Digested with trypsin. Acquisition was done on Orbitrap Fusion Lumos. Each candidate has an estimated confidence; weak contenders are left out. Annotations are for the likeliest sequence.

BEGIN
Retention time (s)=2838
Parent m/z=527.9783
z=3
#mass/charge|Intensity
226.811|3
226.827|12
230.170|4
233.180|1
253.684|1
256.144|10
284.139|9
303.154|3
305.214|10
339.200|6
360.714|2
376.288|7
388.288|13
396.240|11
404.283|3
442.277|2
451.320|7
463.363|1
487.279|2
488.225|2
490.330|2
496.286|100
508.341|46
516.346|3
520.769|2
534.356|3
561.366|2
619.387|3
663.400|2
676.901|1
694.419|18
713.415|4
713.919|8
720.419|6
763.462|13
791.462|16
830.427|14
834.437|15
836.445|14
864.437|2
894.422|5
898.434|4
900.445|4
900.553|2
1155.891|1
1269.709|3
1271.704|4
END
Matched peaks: 305.214 = cleaved tag, 339.200 = y3-17(2+), 360.714 = b4(2+), 451.320 = y1, 490.330 = y2-18, 508.341 = y2, 516.346 = b2-18, 534.356 = b2, 663.400 = b3, 694.419 = y3, 720.419 = b4, 763.462 = a5, 791.462 = b5
Proposed peptides:
1. K(+304.21)TEGAPWGK(+304.21)	80%
2. (+304.21)-KTEGAPWGK(+304.21)	15%
Protein: ABC-type Dipeptide transport protein, periplasmic (dppA, Q6MQU9); Taxon: Bdellovibrio bacteriovorus; Measured neutral mass: 1580.913 Da